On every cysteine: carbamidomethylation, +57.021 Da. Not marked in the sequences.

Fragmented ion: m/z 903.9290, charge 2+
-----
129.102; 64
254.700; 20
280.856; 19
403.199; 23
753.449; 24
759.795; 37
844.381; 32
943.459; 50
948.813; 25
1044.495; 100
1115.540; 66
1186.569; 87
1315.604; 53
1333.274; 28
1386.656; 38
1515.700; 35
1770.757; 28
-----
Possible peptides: {"KYEAEAATVTEAVN(-17.03)GDR": "60%"}
Precursor neutral mass: 1805.843 Da
Peak annotations:
  844.381 y8+
  943.459 y9+
  1044.495 y10+
  1115.540 y11+
  1186.569 y12+
  1315.604 y13+
  1386.656 y14+
  1515.700 y15+
  403.199 b3-H2O+

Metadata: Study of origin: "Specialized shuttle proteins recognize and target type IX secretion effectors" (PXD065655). The sample under study is from Flavobacterium johnsoniae. Sample details: strain: CJ1827 (streptomycin-resistant derivative of ATCC 17061); material: cell lysate; medium: Casitone Yeast Extract (CYE); extract: anti-GFP co-immunoprecipitation after DSSO cross-linking. Protein cleavage by trypsin. The mass spectrometer used for acquisition was Q Exactive Plus. Note that fragments of known charge are reported as if singly charged.